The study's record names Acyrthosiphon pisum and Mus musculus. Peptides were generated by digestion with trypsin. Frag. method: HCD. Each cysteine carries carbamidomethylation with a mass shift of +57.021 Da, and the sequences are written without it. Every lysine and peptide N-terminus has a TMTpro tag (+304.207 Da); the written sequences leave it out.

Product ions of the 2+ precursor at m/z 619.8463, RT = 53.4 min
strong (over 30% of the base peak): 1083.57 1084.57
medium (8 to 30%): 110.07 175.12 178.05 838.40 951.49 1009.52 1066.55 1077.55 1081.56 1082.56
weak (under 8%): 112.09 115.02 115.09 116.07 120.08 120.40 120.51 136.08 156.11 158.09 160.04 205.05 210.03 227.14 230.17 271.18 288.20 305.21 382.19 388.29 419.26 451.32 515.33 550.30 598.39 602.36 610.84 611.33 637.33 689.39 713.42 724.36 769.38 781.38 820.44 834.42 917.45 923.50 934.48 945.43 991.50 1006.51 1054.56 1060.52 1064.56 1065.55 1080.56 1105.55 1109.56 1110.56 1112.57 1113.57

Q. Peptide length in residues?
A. Residues: 9.

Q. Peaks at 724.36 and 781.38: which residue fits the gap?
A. The interval measures 57.02 and matches glycine (G), residue mass 57.02.

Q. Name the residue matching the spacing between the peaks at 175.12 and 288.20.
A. The observed gap, 113.08, agrees with the residue mass of leucine or isoleucine (L/I), 113.08.

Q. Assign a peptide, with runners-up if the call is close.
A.
  NMSSGGILR, probability 99%

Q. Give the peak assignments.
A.
y1	175.12
y2	288.20
y5	515.33
y6	602.36
y7	689.39
y8	820.44
b1	419.26
b2	550.30
b3	637.33
b4	724.36
b5	781.38
b6	838.40
b7	951.49
y1-17	158.09
y2-17	271.18
a7	923.50
prec-18^2+	610.84
prec-17^2+	611.33
imm. R-17	112.09
cleaved tag	305.21

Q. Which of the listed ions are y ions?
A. y1, y2, y5, y6, y7 and y8.

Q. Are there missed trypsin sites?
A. None were missed.

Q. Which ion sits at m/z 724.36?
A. m/z: 724.36 | Ion: b4 | Description: the first 4 residues (NMSS), charge 1+

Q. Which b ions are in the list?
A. b1, b2, b3, b4, b5, b6 and b7.